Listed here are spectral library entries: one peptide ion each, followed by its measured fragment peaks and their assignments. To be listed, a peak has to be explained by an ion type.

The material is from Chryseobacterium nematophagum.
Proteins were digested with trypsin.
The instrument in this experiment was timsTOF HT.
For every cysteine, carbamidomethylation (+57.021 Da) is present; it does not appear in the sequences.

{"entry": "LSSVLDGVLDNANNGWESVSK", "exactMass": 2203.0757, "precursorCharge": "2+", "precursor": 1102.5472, "mz_array": [369.21,420.25,500.31,549.28,615.33,654.34,672.36,743.43,753.41,771.42,792.39,866.50,884.51,906.43,999.54,1020.47,1091.51,1184.61,1205.56,1320.58,1433.66,1817.87,2204.08], "intensity_array": [1.6,2.5,1.8,2.8,2.7,1.3,1.4,1.1,3.1,7.7,2.0,1.5,3.1,1.1,2.4,2.4,1.1,1.3,1.3,4.5,4.7,2.7,100.0], "ann": ["b4-H2O","y4","b5","y5","b6","b7-H2O","b7","a8","b8-H2O","b8","y7","b9-H2O","b9","y8","b10","y9","y10","b12","y11","y12","y13","y17","precursor"]}
Match probability: 99%

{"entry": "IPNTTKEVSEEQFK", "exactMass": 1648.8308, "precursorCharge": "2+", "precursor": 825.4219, "mz_array": [426.24,527.28,551.28,612.81,614.82,654.32,655.38,678.83,711.35,767.35,784.42,816.43,816.90,866.42,883.49,977.45,995.47,1123.58,1224.61,1228.63,1325.67,1439.69,1503.73,1519.75,1536.76], "intensity_array": [3.4,5.4,4.6,2.4,2.4,1.9,12.6,5.3,3.0,2.4,4.0,8.8,3.8,2.0,6.8,2.5,4.8,4.0,5.3,2.1,2.5,19.3,17.1,9.9,100.0], "ann": ["b4","b5","y4","y10²⁺","b11²⁺","y11-H2O²⁺","b6","b12²⁺","y12-H2O²⁺","y6","b7","precursor-H2O²⁺","precursor-NH3²⁺","y7","b8","y8-H2O","y8","y9","y10","b11","y11","y12","b13","y13-NH3","y13"]}
Match probability: 99%

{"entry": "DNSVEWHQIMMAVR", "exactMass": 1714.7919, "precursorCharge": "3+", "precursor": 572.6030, "mz_array": [230.07,345.22,398.16,453.19,476.26,534.26,577.78,581.24,607.31,650.82,691.34,720.39,848.44,985.51,1109.50,1171.58,1282.61,1399.70,1486.73,1583.75], "intensity_array": [7.2,3.9,3.7,3.4,4.1,3.3,4.9,9.2,41.1,51.7,3.6,16.1,31.8,26.8,3.7,14.6,40.8,47.4,100.0,9.0], "ann": ["b2","y3","b4-H2O","internal-EWH","y4","y13³⁺","y9-NH3²⁺","internal-EWHQ","y5","y10²⁺","y11-H2O²⁺","y6","y7","y8","b9","y9","y10-H2O","y11","y12","y13-NH3"]}
Match probability: 99%

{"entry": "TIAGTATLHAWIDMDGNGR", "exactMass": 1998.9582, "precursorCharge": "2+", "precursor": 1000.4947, "mz_array": [403.20,609.83,649.27,667.35,729.41,743.36,764.30,778.86,829.39,866.47,877.38,884.93,937.51,991.48,1063.47,1134.51,1271.54,1714.80], "intensity_array": [31.7,16.8,37.7,12.3,18.3,12.5,27.8,28.8,33.2,49.7,21.1,19.7,48.7,100.0,29.0,21.2,40.8,32.9], "ann": ["y4","b12-H2O²⁺","y6","b13-H2O²⁺","b8","y13²⁺","y7","y14²⁺","y15²⁺","b9","y8","b17²⁺","b10","precursor-H2O²⁺","y9","y10","y11","y16"]}
Match probability: 99%

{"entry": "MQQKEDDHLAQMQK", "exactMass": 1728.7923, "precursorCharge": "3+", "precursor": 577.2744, "mz_array": [257.16,258.15,260.10,388.16,406.21,516.25,517.25,533.59,534.27,588.28,605.31,645.30,653.79,701.37,718.39,760.33,855.45,875.36,970.48,984.42,1012.42,1085.51,1097.51,1125.50,1179.51,1196.54,1214.55,1296.60,1324.60,1342.64,1438.61,1452.68,1455.63,1470.70,1580.74,1583.69,1598.76,1729.80], "intensity_array": [2.0,1.8,2.5,3.3,5.1,3.1,3.0,2.1,4.7,4.1,33.2,1.9,4.3,1.8,19.7,10.6,9.8,7.8,9.1,12.9,16.2,5.9,9.2,9.1,1.9,19.4,16.0,4.1,28.1,22.8,2.5,39.2,7.0,22.3,33.3,4.9,13.5,100.0], "ann": ["y2-H2O","y2-NH3","b2","b3","y3","b4","y4-NH3","y13³⁺","y4","y5-NH3","y5","b5","b11-H2O²⁺","y6-NH3","y6","b6","y7","b7","y8","a8","b8","y9","a9","b9","b10-NH3","b10","y10","a11","b11","y11","b12-NH3","y12-H2O","b12","y12","y13-H2O","b13","y13","precursor"]}
Match probability: 99%

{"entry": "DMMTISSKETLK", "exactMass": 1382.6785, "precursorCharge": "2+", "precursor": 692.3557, "mz_array": [247.07,378.12,453.27,461.15,479.17,625.82,634.84,705.42,792.44,905.52,1006.59,1106.48,1124.49,1137.62,1383.68], "intensity_array": [13.0,5.2,5.6,12.7,5.9,6.2,7.3,35.0,75.8,17.7,23.7,6.0,6.6,26.7,100.0], "ann": ["b2","b3","y8²⁺","b4-H2O","b4","y11-H2O²⁺","y11²⁺","y6","y7","y8","y9","b10-H2O","b10","y10","precursor"]}
Match probability: 90%